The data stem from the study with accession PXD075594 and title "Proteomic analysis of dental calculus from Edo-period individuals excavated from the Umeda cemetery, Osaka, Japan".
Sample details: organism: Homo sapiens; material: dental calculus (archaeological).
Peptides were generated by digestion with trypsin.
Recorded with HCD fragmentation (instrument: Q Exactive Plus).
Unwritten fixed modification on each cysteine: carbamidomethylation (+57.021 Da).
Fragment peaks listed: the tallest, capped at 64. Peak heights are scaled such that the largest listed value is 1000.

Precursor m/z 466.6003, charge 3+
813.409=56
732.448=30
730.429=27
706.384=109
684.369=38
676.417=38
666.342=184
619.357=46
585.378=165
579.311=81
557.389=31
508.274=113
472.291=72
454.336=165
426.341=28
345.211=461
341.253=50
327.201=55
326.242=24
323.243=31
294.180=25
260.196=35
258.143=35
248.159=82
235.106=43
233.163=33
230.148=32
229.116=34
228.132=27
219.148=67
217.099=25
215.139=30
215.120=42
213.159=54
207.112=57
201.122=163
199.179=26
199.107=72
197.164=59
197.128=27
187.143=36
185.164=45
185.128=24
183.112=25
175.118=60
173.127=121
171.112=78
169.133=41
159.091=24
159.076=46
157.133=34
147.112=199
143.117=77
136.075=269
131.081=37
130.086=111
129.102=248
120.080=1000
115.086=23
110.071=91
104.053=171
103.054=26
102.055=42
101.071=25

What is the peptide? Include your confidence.
KLVLMFSAYPTK
How sure: almost certain, 99%

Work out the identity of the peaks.
120.080 -> imm. F, 345.211 -> y3, 136.075 -> imm. Y, 129.102 -> y1-H2O, 147.112 -> y1, 666.342 -> y6, 104.053 -> imm. M, 454.336 -> b4, 585.378 -> b5, 508.274 -> y4, 130.086 -> y1-NH3, 248.159 -> y2, 579.311 -> y5, 171.112 -> internal PT-CO, 199.107 -> internal PT, 207.112 -> internal FS-CO, 813.409 -> y7, 327.201 -> y3-H2O, 213.159 -> internal LV, 341.253 -> b3, 159.076 -> internal SA, 185.164 -> internal LV-CO, 235.106 -> internal FS, 131.081 -> internal SA-CO, 230.148 -> y2-H2O, 323.243 -> b3-H2O, 732.448 -> b6, 426.341 -> a4, 326.242 -> internal LVL

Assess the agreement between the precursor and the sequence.
The mass error is +0.2 ppm, as the calculated m/z is 466.6002.

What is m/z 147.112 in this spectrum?
m/z 147.112 represents y1, namely the last residue (K), charge 1+.

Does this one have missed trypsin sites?
1 skipped, after K1.